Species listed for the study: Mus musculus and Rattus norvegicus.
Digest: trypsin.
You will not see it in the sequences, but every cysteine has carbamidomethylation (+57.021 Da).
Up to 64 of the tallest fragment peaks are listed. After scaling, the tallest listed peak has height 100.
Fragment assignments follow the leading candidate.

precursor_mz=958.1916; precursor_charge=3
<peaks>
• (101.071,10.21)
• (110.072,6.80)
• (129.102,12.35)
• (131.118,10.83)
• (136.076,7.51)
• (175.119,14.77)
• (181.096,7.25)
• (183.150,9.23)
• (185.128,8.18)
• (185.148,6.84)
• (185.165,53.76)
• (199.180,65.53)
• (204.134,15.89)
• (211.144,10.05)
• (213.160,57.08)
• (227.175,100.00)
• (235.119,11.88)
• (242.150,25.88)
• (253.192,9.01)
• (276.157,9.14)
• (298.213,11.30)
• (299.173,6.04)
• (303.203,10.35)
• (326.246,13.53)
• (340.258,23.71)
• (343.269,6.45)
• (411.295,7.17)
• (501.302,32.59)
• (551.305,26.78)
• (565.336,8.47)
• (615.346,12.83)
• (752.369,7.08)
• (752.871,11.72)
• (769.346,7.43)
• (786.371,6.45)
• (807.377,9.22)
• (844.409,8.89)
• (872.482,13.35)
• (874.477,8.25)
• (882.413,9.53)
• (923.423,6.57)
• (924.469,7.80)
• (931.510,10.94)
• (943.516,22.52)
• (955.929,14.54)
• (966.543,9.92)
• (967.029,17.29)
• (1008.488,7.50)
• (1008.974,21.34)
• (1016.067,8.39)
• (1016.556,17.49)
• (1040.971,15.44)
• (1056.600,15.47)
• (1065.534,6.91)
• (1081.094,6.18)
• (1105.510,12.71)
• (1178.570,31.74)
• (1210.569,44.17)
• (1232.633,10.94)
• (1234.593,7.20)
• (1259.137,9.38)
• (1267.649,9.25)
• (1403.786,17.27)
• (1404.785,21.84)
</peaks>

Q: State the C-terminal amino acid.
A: Lysine [K].

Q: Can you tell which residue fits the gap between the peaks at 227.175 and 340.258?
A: Subtraction gives 113.083, which matches the residue mass of leucine or isoleucine (L/I) (113.084).

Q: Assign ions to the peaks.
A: 204.134 y2+, 303.203 y3+, 501.302 y5+, 615.346 y6+, 872.482 y9+, 943.516 y10+, 1056.600 y11+, 1403.786 y14+, 874.477 y17++, 966.543 y19++, 1016.067 y20++, 227.175 b2+, 340.258 b3+, 411.295 b4+, 129.102 y1-H2O+, 242.150 y5-H2O++, 299.173 y6-H2O++, 565.336 b6-NH3+, 924.469 b9-NH3+, 199.180 a2+, 298.213 internal LLA, 101.071 imm Q, 110.072 imm H, 1404.785 y14+ 13C

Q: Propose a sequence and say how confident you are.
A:
1. LLLANGMEVALQSEPHLLAGTVNPTVGK - 99%

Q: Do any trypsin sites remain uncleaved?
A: Zero.

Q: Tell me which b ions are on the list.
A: b2, b3 and b4.